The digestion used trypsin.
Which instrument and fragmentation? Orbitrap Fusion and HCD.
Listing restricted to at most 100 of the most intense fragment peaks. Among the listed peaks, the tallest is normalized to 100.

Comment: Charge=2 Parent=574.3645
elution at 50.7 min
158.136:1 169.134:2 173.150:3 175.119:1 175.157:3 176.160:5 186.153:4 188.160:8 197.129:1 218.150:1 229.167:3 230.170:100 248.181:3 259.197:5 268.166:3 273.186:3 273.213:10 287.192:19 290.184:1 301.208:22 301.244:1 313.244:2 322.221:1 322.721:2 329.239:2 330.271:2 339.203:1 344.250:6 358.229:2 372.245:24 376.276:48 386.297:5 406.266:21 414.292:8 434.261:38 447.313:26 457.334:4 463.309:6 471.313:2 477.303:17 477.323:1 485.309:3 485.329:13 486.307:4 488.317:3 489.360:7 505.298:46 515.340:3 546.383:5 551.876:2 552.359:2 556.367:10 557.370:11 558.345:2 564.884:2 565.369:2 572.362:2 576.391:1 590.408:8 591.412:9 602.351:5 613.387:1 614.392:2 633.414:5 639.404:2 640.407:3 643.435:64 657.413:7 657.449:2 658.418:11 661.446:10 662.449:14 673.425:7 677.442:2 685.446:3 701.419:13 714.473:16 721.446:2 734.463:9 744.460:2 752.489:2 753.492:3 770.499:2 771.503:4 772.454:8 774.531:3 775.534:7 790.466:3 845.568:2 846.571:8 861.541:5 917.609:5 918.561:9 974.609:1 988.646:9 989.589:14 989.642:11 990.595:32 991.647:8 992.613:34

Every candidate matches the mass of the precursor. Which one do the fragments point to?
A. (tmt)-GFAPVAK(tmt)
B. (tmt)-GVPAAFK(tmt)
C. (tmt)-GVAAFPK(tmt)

A ((tmt)-GFAPVAK(tmt)).

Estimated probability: 99%
Matched peaks:
230.170 → intact tag
259.197 → a1
268.166 → internal APV
287.192 → b1
322.221 → y4^2
339.203 → internal APVA
376.276 → y1
406.266 → a2
434.261 → b2
447.313 → y2
477.303 → a3
505.298 → b3
546.383 → y3
602.351 → b4
643.435 → y4
673.425 → a5
701.419 → b5
714.473 → y5
744.460 → a6
772.454 → b6
861.541 → y6